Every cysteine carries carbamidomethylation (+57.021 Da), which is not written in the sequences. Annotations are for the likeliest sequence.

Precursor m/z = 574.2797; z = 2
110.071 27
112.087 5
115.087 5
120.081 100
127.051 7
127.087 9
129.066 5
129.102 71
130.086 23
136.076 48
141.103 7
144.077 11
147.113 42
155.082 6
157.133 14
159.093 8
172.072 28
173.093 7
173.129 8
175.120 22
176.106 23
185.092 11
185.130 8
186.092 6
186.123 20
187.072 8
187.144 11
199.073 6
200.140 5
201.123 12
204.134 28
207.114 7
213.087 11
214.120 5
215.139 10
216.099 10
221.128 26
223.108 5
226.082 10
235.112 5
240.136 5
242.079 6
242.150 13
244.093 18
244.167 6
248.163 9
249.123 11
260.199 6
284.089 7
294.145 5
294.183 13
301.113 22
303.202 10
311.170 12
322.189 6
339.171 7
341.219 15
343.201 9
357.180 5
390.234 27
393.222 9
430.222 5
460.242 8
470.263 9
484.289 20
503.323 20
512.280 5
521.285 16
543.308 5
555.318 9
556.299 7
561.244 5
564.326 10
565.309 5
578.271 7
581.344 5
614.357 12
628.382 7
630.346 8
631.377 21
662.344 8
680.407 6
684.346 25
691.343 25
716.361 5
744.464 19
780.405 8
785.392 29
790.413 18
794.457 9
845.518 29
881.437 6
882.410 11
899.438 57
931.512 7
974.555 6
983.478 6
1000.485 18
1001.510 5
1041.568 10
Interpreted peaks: y1 +R at 175.120 | y2 +F at 322.189 | y3 +A at 393.222 | y4 +Q at 521.285 | y5 +Y at 684.346 | y6 +T at 785.392 | y7 +N at 899.438 | y8 +T at 1000.485 | b2 +FT at 249.123 | y7-H2O at 881.437 | y7-NH3 at 882.410 | a2 at 221.128 | R-NH3 immonium at 112.087 | F immonium at 120.081 | Y immonium at 136.076
Best hit: FTNTYQAFR [very strong]
Error: -0.8 ppm
Explained intensity: 28%
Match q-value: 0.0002
Protein match: Mitochondrial nicotinamide adenine dinucleotide transporter SLC25A51 (Slc25a51, Q5HZI9)
Taxon: Mus musculus

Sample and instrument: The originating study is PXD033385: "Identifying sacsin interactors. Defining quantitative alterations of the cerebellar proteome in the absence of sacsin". The study's record names Homo sapiens and Mus musculus. Cleaved with trypsin. Fragmentation method: HCD.